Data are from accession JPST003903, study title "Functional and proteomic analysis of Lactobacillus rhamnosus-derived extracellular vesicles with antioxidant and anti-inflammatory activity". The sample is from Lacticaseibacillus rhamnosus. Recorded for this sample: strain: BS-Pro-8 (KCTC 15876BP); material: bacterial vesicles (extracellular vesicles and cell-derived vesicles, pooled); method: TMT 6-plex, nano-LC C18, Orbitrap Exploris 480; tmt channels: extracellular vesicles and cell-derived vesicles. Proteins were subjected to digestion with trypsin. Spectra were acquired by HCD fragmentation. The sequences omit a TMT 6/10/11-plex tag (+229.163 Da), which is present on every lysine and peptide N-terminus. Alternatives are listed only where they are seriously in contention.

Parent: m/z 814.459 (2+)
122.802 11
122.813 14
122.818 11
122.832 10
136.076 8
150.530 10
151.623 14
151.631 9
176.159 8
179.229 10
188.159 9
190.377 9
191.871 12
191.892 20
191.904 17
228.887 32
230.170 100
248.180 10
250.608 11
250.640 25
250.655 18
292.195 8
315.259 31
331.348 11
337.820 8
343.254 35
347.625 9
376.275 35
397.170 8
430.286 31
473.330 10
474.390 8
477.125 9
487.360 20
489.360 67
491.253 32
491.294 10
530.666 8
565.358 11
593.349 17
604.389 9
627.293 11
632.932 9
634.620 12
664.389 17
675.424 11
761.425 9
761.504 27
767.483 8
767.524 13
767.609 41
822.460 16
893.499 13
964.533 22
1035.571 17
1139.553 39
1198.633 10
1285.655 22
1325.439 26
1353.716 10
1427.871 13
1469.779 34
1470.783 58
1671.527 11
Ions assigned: 376.275 (y1) | 489.360 (y2) | 604.389 (y3) | 675.424 (y4) | 893.499 (y6) | 964.533 (y7) | 1035.571 (y8) | 1198.633 (y9) | 1285.655 (y10) | 343.254 (b1) | 430.286 (b2) | 593.349 (b3) | 664.389 (b4) | 822.460 (b6) | 1139.553 (b9) | 315.259 (a1) | 565.358 (a3) | 136.076 (Imm-Y) | 230.170 (whole tag)
First choice: ISYAASMADLK
Certainty: 99%
Other possibilities: n/a
Monoisotopic mass: 1626.9057 Da
Intensity explained: 43%
Measured neutral mass: 1626.903 Da
Residues the ladder does not order: none